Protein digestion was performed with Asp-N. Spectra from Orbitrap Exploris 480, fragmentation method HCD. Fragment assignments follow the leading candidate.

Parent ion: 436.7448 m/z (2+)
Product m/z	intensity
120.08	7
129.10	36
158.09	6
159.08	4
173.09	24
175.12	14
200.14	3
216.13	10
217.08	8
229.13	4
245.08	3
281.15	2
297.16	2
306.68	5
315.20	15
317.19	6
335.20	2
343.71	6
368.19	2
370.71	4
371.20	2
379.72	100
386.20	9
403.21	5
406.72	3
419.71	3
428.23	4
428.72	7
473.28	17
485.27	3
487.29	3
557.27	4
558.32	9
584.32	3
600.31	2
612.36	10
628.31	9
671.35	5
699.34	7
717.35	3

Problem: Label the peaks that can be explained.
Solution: 173.09 y2; 487.29 y5; 558.32 y6; 343.71 y7^2; 386.20 b4; 485.27 b5; 335.20 y7-NH3^2; 297.16 b3-H2O; 368.19 b4-H2O; 159.08 a2

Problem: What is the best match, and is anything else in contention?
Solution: DAKAVSKPG (high, 99%)

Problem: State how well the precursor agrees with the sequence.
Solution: Since the calculated m/z is 436.7454, the error works out to -1.5 ppm.

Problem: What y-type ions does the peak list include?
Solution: y2, y5, y6 and y7.

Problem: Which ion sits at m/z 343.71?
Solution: m/z 343.71, ion y7^2, the last 7 residues (KAVSKPG), charge 2+.